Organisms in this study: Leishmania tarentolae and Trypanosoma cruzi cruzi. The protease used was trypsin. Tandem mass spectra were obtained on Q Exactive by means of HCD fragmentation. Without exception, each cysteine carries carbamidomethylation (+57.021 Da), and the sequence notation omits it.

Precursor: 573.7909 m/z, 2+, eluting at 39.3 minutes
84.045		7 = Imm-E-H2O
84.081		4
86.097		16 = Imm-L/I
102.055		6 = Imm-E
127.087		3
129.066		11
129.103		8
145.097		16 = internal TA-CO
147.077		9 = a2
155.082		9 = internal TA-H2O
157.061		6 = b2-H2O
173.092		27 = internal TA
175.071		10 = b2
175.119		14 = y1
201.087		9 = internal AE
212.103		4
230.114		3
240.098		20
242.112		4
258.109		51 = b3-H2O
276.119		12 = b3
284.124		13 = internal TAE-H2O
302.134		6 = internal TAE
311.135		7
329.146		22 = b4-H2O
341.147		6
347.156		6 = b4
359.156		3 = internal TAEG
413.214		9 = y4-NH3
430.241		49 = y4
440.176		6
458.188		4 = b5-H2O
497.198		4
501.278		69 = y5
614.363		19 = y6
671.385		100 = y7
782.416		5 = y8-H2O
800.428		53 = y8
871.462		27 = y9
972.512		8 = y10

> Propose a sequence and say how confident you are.
SSTAEGIAPSAR
Posterior probability: 99%

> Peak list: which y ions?
y1, y4, y5, y6, y7, y8, y9 and y10.

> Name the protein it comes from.
Ribosomal protein S8 (LtaPh_1808100, A0A640KDX6, Leishmania tarentolae), residues 93 to 104.

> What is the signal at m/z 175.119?
Peak m/z 175.119 -> y1: the last residue (R), charge 1+.